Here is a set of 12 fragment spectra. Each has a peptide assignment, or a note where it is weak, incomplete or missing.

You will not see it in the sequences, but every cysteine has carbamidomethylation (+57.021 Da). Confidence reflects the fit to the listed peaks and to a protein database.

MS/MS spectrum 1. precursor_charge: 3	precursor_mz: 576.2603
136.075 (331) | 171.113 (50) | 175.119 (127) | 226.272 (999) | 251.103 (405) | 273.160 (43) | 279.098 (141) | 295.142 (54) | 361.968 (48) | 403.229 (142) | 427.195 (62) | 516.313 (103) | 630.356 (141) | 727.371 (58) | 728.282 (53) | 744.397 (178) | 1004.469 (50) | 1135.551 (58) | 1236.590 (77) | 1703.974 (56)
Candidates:
- DYDPTNNYNNLLDR (0.99)
Modifications: none | Intensity explained: 59% | Cleavages seen: 8 of 13
What each peak is: {"a2": 251.10, "Imm-Y": 136.08, "y6": 744.40, "y3": 403.23, "b2": 279.10, "y5": 630.36, "y1": 175.12, "y4": 516.31, "y10": 1236.59, "internal PTNN": 427.20, "y6-NH3": 727.37, "y9": 1135.55, "y8-NH3": 1004.47}

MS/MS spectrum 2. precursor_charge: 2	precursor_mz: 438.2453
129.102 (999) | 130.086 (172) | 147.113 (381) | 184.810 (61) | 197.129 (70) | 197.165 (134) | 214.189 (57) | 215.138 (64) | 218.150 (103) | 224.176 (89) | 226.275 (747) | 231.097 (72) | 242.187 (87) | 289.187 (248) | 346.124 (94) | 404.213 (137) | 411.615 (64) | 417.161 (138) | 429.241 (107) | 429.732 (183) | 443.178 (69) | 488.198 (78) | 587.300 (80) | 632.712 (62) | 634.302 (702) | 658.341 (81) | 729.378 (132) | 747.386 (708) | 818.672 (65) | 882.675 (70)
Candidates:
- KLTEDAAK (0.99)
Modifications: none | Intensity explained: 78% | Cleavages seen: 6 of 7
What each peak is: {"y1-H2O": 129.10, "y7": 747.39, "y6": 634.30, "y1": 147.11, "y3": 289.19, "p-NH3²⁺": 429.73, "y1-NH3": 130.09, "internal TEDA": 417.16, "y4": 404.21, "b7": 729.38, "p-H2O²⁺": 429.24, "y2": 218.15, "internal TED": 346.12, "b2-H2O": 224.18, "b2": 242.19, "b6": 658.34, "b5": 587.30, "internal TE": 231.10, "internal LT-H2O": 197.13, "internal LT": 215.14, "a2": 214.19}

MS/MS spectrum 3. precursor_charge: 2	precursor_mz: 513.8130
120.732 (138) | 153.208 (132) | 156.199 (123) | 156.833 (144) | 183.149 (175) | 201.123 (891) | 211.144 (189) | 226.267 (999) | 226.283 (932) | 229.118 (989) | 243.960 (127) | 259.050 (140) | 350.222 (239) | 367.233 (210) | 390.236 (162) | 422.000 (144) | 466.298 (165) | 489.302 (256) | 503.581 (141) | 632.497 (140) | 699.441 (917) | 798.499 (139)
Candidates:
- DLVPLVGVSK (0.90)
Modifications: none | Intensity explained: 58% | Cleavages seen: 4 of 9
What each peak is: {"b2": 229.12, "y7": 699.44, "a2": 201.12, "y5": 489.30, "y7²⁺": 350.22, "internal PLVG": 367.23, "internal PL": 211.14, "internal PL-CO": 183.15, "internal PLVGV": 466.30, "y4": 390.24, "y8": 798.50}

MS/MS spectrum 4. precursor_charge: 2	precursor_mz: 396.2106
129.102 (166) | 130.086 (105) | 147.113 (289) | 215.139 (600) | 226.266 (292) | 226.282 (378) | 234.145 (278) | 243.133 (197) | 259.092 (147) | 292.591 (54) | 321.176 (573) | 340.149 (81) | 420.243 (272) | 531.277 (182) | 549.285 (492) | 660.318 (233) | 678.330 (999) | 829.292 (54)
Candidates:
- IEEVSSK (0.99)
Modifications: none | Intensity explained: 84% | Cleavages seen: 6 of 6
What each peak is: {"y6": 678.33, "a2": 215.14, "y3": 321.18, "y5": 549.29, "y1": 147.11, "y2": 234.15, "y4": 420.24, "y6-H2O": 660.32, "b2": 243.13, "y5-H2O": 531.28, "y1-H2O": 129.10, "internal EE": 259.09, "y1-NH3": 130.09}

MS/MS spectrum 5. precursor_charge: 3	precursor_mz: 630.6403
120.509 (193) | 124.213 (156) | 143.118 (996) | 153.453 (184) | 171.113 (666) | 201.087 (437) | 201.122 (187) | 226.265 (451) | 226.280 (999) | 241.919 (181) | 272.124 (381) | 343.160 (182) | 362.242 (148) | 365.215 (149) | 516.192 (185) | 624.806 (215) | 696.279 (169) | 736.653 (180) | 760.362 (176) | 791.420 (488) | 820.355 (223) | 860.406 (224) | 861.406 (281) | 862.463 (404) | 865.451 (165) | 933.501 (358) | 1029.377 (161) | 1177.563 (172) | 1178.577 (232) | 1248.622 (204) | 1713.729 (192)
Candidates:
- AVAEAAEADEAAGTAEASKK (0.90)
Modifications: none | Intensity explained: 54% | Cleavages seen: 8 of 19
What each peak is: {"a2": 143.12, "b2": 171.11, "y8": 791.42, "internal AE": 201.09, "y9": 862.46, "internal AEA": 272.12, "y10": 933.50, "y18²⁺": 860.41, "y13²⁺": 624.81, "y13": 1248.62, "internal AEAA": 343.16, "y16²⁺": 760.36, "y12": 1177.56, "y3": 362.24}

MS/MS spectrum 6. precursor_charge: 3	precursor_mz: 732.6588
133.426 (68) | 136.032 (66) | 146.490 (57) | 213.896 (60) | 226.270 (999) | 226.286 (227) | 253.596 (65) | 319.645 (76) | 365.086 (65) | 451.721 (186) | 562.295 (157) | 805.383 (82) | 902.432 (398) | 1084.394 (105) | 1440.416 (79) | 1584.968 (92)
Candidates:
- NFACM[Oxidation]GVACGPLPGADAASTGR (0.60)
- something unlisted (0.40)
What each peak is: {"y10": 902.43, "y10²⁺": 451.72, "y6": 562.30, "b10": 1084.39, "y9": 805.38}

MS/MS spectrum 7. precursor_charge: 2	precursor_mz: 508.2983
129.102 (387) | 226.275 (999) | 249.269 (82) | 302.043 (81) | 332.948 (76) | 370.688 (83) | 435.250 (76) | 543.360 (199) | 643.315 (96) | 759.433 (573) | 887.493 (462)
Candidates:
- KQTDALLAR (0.90)
Modifications: none | Intensity explained: 42% | Cleavages seen: 3 of 8
What each peak is: {"y7": 759.43, "y8": 887.49, "y5": 543.36, "y8-H2O²⁺": 435.25}

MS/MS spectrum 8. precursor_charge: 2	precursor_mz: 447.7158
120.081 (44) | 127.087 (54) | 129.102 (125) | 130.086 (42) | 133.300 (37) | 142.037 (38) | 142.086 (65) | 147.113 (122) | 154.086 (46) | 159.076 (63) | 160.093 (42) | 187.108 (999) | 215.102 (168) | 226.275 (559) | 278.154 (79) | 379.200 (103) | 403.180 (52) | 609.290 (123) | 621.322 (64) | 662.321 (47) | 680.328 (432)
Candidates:
- DVATETMK (0.99)
Modifications: none | Intensity explained: 69% | Cleavages seen: 5 of 7
What each peak is: {"a2": 187.11, "y6": 680.33, "b2": 215.10, "y1-H2O": 129.10, "y5": 609.29, "y1": 147.11, "y3": 379.20, "y2": 278.15, "internal ATET": 403.18, "y6-H2O": 662.32, "y1-NH3": 130.09}

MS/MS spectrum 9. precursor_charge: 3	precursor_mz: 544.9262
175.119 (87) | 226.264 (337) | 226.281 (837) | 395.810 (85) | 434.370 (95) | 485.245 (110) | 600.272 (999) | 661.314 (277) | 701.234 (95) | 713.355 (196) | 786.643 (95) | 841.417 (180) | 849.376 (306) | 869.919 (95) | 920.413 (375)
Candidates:
- RVDNDIAGMDLEER (0.99)
Modifications: none | Intensity explained: 61% | Cleavages seen: 7 of 13
What each peak is: {"b5": 600.27, "y8": 920.41, "y7": 849.38, "y5": 661.31, "b6": 713.36, "b8": 841.42, "b4": 485.25, "y1": 175.12}

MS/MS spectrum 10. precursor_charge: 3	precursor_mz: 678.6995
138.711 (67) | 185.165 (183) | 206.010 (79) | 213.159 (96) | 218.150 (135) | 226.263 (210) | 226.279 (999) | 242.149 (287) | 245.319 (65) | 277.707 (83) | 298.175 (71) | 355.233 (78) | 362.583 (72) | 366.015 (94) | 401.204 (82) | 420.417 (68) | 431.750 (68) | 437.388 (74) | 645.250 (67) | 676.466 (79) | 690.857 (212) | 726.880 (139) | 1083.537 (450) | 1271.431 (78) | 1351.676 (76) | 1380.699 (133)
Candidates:
- AAVIVEAPSLPANKDQPDAK (0.90)
Modifications: none | Intensity explained: 36% | Cleavages seen: 6 of 19
What each peak is: {"y10": 1083.54, "b3": 242.15, "y13²⁺": 690.86, "y2": 218.15, "y13": 1380.70, "y7²⁺": 401.20, "b4": 355.23, "internal PSL": 298.18}

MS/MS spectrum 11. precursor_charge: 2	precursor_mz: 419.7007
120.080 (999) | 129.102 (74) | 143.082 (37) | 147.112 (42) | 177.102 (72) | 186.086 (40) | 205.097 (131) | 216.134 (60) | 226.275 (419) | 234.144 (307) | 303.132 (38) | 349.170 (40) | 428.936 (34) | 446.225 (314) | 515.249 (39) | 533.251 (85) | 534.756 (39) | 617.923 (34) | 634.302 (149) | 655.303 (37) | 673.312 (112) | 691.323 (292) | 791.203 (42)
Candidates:
- FGTSPDSK (0.99)
Modifications: none | Intensity explained: 79% | Cleavages seen: 7 of 7
What each peak is: {"Imm-F": 120.08, "y4": 446.23, "y2": 234.14, "y7": 691.32, "y6": 634.30, "b2": 205.10, "y7-H2O": 673.31, "y5": 533.25, "y1-H2O": 129.10, "a2": 177.10, "y2-H2O": 216.13, "y1": 147.11, "y3": 349.17, "y5-H2O": 515.25}

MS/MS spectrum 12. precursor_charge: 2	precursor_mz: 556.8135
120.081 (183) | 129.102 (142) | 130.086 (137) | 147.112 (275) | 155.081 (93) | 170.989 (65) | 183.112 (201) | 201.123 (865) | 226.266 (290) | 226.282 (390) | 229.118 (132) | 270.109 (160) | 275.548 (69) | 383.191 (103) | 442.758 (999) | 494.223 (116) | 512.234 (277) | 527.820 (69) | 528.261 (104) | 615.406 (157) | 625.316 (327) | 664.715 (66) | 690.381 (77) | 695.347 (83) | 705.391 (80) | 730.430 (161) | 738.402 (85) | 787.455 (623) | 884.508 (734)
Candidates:
- EVPGDLELIK (0.99)
Modifications: none | Intensity explained: 73% | Cleavages seen: 5 of 9
What each peak is: {"y8²⁺": 442.76, "a2": 201.12, "y8": 884.51, "y7": 787.46, "internal PGDLEL": 625.32, "internal PGDLE": 512.23, "y1": 147.11, "y6": 730.43, "internal PGD": 270.11, "y5": 615.41, "y1-H2O": 129.10, "y1-NH3": 130.09, "b2": 229.12, "b4": 383.19, "internal PG": 155.08}

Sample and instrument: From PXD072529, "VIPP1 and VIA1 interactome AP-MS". Organisms in this study: Synechocystis sp. PCC 6803 and Chlamydomonas reinhardtii. Sample details: extract: co-immunoprecipitation eluate, in-gel trypsin digest. Peptides were generated by digestion with trypsin. The spectra were recorded with HCD fragmentation.